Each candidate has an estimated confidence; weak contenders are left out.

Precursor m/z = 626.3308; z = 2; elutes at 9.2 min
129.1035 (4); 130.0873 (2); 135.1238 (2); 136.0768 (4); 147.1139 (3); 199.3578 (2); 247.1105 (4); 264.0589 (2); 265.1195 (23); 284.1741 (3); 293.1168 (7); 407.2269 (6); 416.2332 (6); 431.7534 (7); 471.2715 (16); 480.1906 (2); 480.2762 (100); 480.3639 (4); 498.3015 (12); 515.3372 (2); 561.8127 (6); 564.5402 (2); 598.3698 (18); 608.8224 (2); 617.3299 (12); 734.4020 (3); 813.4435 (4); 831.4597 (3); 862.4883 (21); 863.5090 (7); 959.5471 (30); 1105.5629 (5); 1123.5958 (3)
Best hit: EYPPERPVHK
Est. probability: 0.99
Modified residues: none
Calculated mass: 1250.6408 Da
Explained intensity: 74%
Fragment matches:
129.1035  y_1-H2O
130.0873  y_1-NH3
136.0768  imm(Y)
147.1139  y_1
265.1195  a_2
284.1741  y_2
293.1168  b_2
431.7534  y_7++
471.2715  y_8-H2O++
480.2762  y_8++
561.8127  y_9++
617.3299  precursor-H2O++
862.4883  y_7
959.5471  y_8
1105.5629  b_9

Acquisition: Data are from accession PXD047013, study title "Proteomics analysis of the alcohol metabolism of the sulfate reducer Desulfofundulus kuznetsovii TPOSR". The sample was prepared from Desulfofundulus sp. TPOSR. Conditions of this sample: strain: TPOSR (DSM 110707); genome: GCF_011393055.1; material: cells; treatment: lactate (20 mM) as electron donor; time: mid-exponential phase. Peptides were produced with trypsin as the protease. Run on Orbitrap Exploris 480, fragmented with HCD.